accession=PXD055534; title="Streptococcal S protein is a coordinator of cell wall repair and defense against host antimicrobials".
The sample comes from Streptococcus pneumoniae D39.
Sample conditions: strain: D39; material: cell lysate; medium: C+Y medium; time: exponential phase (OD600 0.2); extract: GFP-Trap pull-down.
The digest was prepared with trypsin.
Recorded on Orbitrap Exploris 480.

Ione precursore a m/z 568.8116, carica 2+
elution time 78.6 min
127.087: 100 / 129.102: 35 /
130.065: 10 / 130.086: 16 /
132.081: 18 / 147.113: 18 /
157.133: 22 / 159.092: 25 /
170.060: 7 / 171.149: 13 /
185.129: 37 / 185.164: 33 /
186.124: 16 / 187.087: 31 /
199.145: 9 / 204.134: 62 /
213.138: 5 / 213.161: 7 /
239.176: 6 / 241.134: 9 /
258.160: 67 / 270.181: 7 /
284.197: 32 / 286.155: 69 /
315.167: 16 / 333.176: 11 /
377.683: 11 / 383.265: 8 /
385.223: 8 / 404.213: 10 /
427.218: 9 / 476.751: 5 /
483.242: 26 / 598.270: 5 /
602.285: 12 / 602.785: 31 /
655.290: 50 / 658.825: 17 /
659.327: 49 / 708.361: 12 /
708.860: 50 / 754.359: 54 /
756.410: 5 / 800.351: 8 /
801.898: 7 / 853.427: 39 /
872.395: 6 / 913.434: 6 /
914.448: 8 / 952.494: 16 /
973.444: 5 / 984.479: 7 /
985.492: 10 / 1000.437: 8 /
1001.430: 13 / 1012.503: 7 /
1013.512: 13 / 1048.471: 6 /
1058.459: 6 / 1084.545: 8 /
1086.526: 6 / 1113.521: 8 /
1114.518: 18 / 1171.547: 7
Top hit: ALVVVGDHNGR
ID confidence: 99%
Modifications: none | Formula: C48H81N17O15 | Theoretical neutral mass: 1135.6098 Da | Share of listed intensity explained: 25% | From protein: Small ribosomal subunit protein uS5 (rpsE, Q04ML9) | Protein positions: 34-44 | Taxon: Streptococcus pneumoniae | Neutral mass: 1135.609 Da | Cleavage: one end was not made by the enzyme | Order not fixed by the main ion series: A1-L2, H8-R11
Assigned peaks:
m/z 157.133: a2
m/z 185.129: b2
m/z 284.197: b3
m/z 377.683: y7 2+
m/z 383.265: b4
m/z 427.218: y8 2+
m/z 476.751: y9 2+
m/z 483.242: y4
m/z 598.270: y5
m/z 655.290: y6
m/z 754.359: y7
m/z 853.427: y8
m/z 952.494: y9